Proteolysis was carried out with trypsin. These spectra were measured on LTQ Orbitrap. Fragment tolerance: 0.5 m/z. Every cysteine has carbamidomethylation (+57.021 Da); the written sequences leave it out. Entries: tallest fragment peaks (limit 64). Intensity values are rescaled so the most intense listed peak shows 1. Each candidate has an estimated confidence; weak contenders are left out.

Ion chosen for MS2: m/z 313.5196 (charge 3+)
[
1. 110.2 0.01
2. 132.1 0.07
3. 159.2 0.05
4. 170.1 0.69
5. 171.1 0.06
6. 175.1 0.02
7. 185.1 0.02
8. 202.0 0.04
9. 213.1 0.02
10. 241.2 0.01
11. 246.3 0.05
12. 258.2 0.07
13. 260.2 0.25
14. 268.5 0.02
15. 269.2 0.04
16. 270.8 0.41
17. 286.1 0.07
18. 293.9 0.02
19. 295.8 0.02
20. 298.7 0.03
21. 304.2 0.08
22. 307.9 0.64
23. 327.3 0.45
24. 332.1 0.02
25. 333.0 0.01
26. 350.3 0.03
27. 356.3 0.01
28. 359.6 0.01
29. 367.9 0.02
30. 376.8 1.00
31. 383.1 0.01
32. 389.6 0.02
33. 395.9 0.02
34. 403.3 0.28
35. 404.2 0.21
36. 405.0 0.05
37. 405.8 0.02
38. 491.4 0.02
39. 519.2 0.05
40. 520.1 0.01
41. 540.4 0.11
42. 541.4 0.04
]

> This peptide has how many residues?
7 residues long.

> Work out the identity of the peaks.
mz,ion
175.1,y1 +R
304.2,y2 +E
403.3,y3 +V
540.4,y4 +H
270.8,y4²⁺
327.3,y5²⁺ +I
376.8,y6²⁺ +V
258.2,a2
307.9,parent-H2O³⁺
541.4,y4 isotope

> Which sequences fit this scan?
WVIHVER - 99%

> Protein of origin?
Os11g0151300 protein (Os11g0151300, Q0IUK5), residues 87 to 93; the same sequence is also encoded elsewhere (other genes: 4).

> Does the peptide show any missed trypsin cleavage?
Count: 0.

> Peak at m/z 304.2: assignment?
The identity of the m/z 304.2 peak is y2: the last 2 residues (ER), charge 1+.

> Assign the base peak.
What appears at m/z 376.8 is y6²⁺, namely the last 6 residues (VIHVER), charge 2+.